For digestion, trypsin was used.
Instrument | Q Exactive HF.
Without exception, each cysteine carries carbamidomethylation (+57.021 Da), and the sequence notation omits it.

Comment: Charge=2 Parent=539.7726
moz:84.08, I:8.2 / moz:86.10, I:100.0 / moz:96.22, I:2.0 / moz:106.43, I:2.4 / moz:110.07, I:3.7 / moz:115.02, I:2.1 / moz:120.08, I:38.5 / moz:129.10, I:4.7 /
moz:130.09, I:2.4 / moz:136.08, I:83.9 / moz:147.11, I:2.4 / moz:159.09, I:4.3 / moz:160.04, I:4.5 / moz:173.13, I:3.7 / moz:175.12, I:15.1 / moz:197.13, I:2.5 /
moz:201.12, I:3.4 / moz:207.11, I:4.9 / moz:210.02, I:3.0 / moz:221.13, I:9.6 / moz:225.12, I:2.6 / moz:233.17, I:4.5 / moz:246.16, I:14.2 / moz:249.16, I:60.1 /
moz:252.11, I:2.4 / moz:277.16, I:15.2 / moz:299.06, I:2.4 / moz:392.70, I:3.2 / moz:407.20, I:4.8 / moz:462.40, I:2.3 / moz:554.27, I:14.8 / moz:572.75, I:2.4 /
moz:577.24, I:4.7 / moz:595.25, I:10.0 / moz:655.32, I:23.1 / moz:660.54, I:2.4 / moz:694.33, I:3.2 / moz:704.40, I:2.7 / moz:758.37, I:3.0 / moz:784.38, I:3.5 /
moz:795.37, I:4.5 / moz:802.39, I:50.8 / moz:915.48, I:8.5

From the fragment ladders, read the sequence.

The precursor sits at m/z 539.7726 with charge 2+, so the neutral mass is 1077.531 Da.

We read the y series from the C-terminus, starting from water plus a proton (19.018):
y1 175.12: +156.10 = R
y3 407.20: +232.08 = tentatively M + T, order unknown
y4 554.27: +147.07 = F
y5 655.32: +101.05 = T
y6 802.39: +147.07 = F
y7 915.48: +113.09 = L/I
Step from the final y ion to the whole peptide (MH+): 163.06 = Y

These steps get as far as YLFTF[gap 232.08]R, leaving the gaps open. Each L may be isoleucine.

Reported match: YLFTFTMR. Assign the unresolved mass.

232.08 Da is TM, whose residues add up to 232.088.
Its calculated mass is 1077.532 Da, and the precursor gives 1077.531.

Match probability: 99%
Fragment ions: [(86.10, "Imm-L/I"), (120.08, "Imm-F"), (136.08, "Imm-Y"), (175.12, "y1"), (249.16, "a2"), (277.16, "b2"), (392.70, "y6-H2O^2"), (407.20, "y3"), (554.27, "y4"), (655.32, "y5"), (784.38, "y6-H2O"), (802.39, "y6"), (915.48, "y7")]